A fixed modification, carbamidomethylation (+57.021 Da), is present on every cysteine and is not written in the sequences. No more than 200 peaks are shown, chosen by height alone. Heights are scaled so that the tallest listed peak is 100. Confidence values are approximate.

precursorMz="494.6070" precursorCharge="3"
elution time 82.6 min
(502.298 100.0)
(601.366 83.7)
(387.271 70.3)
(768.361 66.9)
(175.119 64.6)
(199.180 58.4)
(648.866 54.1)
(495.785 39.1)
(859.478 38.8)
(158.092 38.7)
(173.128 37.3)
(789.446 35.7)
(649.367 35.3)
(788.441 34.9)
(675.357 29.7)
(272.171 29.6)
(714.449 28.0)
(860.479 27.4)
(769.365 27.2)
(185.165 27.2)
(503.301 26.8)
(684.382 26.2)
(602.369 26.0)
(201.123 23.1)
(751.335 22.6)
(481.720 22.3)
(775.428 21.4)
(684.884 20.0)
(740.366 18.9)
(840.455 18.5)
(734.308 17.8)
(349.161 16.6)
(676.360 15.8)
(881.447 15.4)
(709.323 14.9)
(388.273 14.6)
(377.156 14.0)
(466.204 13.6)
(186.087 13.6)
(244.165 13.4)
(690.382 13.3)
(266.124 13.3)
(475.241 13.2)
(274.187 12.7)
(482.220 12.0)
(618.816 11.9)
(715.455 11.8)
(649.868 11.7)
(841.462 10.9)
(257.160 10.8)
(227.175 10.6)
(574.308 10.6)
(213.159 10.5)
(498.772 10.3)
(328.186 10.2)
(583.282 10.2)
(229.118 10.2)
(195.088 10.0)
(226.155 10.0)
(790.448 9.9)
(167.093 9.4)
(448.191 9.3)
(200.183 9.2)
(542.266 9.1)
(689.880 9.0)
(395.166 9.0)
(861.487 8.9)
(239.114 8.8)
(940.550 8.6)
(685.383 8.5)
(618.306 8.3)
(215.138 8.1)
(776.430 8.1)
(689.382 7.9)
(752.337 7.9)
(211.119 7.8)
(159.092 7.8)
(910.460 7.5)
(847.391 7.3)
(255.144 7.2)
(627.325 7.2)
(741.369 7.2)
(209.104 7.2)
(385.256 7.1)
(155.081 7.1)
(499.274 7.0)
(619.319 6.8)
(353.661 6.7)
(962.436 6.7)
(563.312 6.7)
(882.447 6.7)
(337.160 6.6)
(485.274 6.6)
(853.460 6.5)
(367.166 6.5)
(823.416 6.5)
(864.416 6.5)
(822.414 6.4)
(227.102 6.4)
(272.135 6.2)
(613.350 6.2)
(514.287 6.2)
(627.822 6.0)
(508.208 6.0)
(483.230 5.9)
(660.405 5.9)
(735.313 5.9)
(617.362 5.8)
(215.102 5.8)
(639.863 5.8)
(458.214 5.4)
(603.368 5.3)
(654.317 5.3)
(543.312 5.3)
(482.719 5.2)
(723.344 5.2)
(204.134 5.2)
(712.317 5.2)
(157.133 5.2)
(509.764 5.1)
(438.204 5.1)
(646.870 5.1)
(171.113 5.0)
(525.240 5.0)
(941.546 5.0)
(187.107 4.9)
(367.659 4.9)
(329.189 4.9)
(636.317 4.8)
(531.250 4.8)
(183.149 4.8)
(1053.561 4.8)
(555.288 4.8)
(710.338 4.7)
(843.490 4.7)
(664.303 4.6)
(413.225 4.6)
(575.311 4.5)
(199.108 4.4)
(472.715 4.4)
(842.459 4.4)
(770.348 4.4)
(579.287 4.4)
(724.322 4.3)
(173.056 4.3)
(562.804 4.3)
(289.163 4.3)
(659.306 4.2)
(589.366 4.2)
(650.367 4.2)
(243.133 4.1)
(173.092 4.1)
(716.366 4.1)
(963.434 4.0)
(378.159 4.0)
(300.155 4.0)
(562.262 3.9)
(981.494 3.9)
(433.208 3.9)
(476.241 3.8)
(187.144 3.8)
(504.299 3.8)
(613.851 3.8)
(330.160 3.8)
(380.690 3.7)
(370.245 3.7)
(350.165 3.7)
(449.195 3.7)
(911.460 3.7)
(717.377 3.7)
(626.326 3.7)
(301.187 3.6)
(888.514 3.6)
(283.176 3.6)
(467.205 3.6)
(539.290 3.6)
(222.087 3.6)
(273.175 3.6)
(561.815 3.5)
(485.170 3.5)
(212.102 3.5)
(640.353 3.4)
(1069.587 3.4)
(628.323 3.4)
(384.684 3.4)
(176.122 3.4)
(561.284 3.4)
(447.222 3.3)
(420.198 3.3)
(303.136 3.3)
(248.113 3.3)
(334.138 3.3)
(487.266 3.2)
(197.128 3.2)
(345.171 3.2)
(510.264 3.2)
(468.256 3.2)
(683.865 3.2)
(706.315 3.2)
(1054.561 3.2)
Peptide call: NAAREPEIVDLVR
Reliability: 99%
Next best: none found
Mods: none
Chemical formula: C63H108N20O21
Precursor error: -0.4 ppm
Intensity explained: 47%
Taxon: Ruegeria pomeroyi
Neutral mass: 1480.799 Da
Order taken from the database: none
Peak annotations: a2+ (158.09) | y1+ (175.12) | y1+ isotope (176.12) | int. IV-CO (185.17) | b2+ (186.09) | int. VD-CO (187.11) | int. EP-CO (199.11) | int. DL-CO (201.12) | int. IV (213.16) | int. VD (215.10) | int. EI-CO (215.14) | int. EP (227.10) | int. DL (229.12) | b3-H2O+ (239.11) | int. EI (243.13) | y2-NH3+ (257.16) | y2+ (274.19) | y5++ (301.19) | int. IVD (328.19) | int. IVD isotope (329.19) | y3-NH3+ (370.25) | b7++ (384.68) | y3+ (387.27) | y3+ isotope (388.27) | b4+ (413.23) | y4-NH3+ (485.27) | y4+ (502.30) | y4+ isotope (503.30) | b5-NH3+ (525.24) | b5+ (542.27) | y5+ (601.37) | y5+ isotope (602.37) | y5+ 2nd isotope (603.37) | y10++ (613.35) | y10++ isotope (613.85) | y11-H2O++ (639.86) | y11-NH3++ (640.35) | y11++ (648.87) | y11++ isotope (649.37) | y11++ 2nd isotope (649.87) | y11++ 3rd isotope (650.37) | y12++ (684.38) | y12++ isotope (684.88) | y12++ 2nd isotope (685.38) | y6+ (714.45) | y6+ isotope (715.46) | a7+ (740.37) | a7+ isotope (741.37) | b7-NH3+ (751.34) | b7-NH3+ isotope (752.34) | b7+ (768.36) | b7+ isotope (769.37) | y7+ (843.49) | b8-NH3+ (864.42) | b8+ (881.45) | b8+ isotope (882.45) | y8+ (940.55) | y8+ isotope (941.55) | y9+ (1069.59)

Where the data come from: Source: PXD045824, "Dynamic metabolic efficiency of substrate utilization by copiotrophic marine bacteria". The study's record names Alteromonas macleodii and Ruegeria pomeroyi DSS-3. Sample conditions: strain: DSS-3; material: cells; medium: acetate. The sample was digested using trypsin. What were the spectra measured on? Orbitrap Fusion.